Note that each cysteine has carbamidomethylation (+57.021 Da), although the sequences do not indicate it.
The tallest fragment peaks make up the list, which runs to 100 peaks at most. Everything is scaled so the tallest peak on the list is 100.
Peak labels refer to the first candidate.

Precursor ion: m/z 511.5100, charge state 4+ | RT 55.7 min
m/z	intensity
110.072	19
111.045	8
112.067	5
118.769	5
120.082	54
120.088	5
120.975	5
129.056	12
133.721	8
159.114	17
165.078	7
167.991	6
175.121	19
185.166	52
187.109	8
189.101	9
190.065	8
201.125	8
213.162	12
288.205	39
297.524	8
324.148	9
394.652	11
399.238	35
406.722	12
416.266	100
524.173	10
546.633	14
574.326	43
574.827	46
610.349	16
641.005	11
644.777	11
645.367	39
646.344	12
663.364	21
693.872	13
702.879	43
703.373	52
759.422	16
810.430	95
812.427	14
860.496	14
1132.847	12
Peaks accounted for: 175.121 y1 +R, 288.205 y2 +L, 416.266 y3 +Q, 860.496 y7, 574.326 y9++ +MR, 645.367 y11++ +AA, 702.879 y12++ +D, 759.422 y13++ +L, 399.238 y3-NH3, 693.872 y12-H2O++, 324.148 internal WH, 110.072 immonium H, 120.082 immonium F, 574.827 y9++ 13C
Peptide call: [+42.0106]-CWHLDAAMRPSFLQLR
Conf.: near certain, 99%
Also possible: none close
Monoisotopic mass: 2041.9979 Da | Precursor error: +6.4 ppm | Share of listed intensity explained: 51% | Cleavages seen: 8 of 15 | Protein match: Tyrosine-protein kinase CSK (CSK, P41240) | Location: 422-437 | Protein's organism: Homo sapiens

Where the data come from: Sample from Homo sapiens. The spectra were recorded with HCD fragmentation.